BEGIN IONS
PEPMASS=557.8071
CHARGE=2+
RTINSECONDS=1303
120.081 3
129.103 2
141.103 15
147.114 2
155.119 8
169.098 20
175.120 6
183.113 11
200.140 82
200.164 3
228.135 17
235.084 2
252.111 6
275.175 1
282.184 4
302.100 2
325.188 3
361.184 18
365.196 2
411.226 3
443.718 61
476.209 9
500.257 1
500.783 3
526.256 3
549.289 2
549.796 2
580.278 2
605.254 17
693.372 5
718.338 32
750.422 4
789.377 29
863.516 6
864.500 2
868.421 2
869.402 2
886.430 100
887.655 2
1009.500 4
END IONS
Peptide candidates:
- NHLTNIFQK, good
PTMs: none; Elemental formula: C50H79N15O14; Theoretical neutral mass: 1113.5931 Da; Precursor error: +5.9 ppm; Share of listed intensity explained: 9%; Cleavages seen: 8 of 8; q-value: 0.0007; Precursor neutral mass: 1113.600 Da
Interpreted peaks:
ion	m/z
imm(F)	120.08
y1-18	129.10
y1	147.11
b2-17	235.08
b2	252.11
y2	275.18
y5(2+)	325.19
b3	365.20
y8(2+)	500.78
prec-17(2+)	549.29
prec-17(2+)+i	549.80
b5	580.28
b6	693.37
y6	750.42
y7	863.52

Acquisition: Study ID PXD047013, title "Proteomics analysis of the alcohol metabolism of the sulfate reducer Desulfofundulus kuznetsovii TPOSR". The origin of the sample is Desulfofundulus sp. TPOSR. Recorded for this sample: strain: TPOSR (DSM 110707); genome: GCF_011393055.1; material: cells; treatment: lactate (20 mM) as electron donor; time: mid-exponential phase. Protein digestion was performed with trypsin. Data were collected with HCD fragmentation on Orbitrap Exploris 480.